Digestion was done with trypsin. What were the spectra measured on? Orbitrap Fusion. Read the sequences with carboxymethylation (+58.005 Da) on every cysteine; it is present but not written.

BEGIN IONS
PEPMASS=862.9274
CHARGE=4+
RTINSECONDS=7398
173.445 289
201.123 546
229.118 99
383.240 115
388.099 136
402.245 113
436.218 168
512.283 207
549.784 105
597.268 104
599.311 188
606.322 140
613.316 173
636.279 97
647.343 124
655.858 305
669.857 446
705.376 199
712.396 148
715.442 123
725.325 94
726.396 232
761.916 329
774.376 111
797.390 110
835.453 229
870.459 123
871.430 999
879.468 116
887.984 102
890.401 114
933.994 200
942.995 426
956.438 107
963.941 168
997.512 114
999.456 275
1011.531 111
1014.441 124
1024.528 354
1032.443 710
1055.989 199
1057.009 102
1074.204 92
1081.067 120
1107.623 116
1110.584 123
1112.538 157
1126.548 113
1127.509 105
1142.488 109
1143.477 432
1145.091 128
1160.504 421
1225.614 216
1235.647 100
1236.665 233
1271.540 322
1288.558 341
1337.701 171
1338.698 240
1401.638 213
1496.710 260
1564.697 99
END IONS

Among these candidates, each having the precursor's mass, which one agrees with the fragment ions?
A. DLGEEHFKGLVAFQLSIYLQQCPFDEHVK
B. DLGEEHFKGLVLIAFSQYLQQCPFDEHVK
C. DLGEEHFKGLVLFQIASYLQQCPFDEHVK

Candidate B: DLGEEHFKGLVLIAFSQYLQQCPFDEHVK.

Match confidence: secure, 99%
Peak annotations: 201.123 -> a2+, 229.118 -> b2+, 383.240 -> y3+, 436.218 -> y7++, 512.283 -> y4+, 613.316 -> b11++, 636.279 -> y10-NH3++, 669.857 -> b12++, 725.325 -> int PFDEHV, 726.396 -> b13++, 761.916 -> b14++, 774.376 -> y6+, 835.453 -> b15++, 870.459 -> b16-NH3++, 871.430 -> y7+, 890.401 -> y14++, 933.994 -> b17-H2O++, 942.995 -> b17++, 956.438 -> b8+, 963.941 -> y15++, 999.456 -> y16++, 1014.441 -> y8-H2O+, 1024.528 -> b18++, 1032.443 -> y8+, 1055.989 -> y17++, 1074.204 -> y27+++, 1081.067 -> b19++, 1112.538 -> y18++, 1126.548 -> b10+, 1142.488 -> y9-H2O+, 1143.477 -> y9-NH3+, 1145.091 -> b20++, 1160.504 -> y9+, 1225.614 -> b11+, 1271.540 -> y10-NH3+, 1288.558 -> y10+, 1338.698 -> b12+, 1401.638 -> y11+, 1564.697 -> y12+